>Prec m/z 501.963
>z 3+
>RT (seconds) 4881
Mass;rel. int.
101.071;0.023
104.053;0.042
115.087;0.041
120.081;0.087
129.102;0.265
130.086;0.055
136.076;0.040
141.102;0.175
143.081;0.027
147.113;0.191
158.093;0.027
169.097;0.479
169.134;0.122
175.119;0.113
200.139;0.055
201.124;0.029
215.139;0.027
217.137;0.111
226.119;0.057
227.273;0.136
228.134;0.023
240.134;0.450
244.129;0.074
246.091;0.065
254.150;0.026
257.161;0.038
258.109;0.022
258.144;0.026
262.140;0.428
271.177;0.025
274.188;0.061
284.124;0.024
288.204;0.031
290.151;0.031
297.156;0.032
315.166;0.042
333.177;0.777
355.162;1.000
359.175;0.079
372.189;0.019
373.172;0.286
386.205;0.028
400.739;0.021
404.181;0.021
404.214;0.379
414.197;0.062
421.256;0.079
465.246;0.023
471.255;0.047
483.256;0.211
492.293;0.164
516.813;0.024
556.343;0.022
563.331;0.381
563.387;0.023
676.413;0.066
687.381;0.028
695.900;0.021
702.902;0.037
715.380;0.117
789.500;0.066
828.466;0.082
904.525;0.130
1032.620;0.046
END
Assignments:
175.12 → y1 +R
274.19 → y2 +V
421.26 → y3 +F
492.29 → y4 +A
563.33 → y5 +A
676.41 → y6 +I
789.50 → y7 +I
904.53 → y8 +D
1032.62 → y9 +K
516.81 → y9^2+
695.90 → y12^2+ +MNL
359.18 → b3 +IMN
715.38 → b6 +LKD
828.47 → b7 +I
158.09 → y1-NH3
257.16 → y2-NH3
687.38 → y12-NH3^2+
217.14 → a2
290.15 → int AAF
471.26 → int NLKD
104.05 → imm(M)
120.08 → imm(F)
Candidate sequences:
- IMNLKDIIAAFVR 99%
PTMs: none; Theoretical neutral mass: 1502.8643 Da; Intensity explained: 24%; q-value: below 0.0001; Observed mass: 1502.867 Da; Residues the ladder does not order: M2-N3

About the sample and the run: Peptides were produced with trypsin as the protease. Ions fragmented via HCD.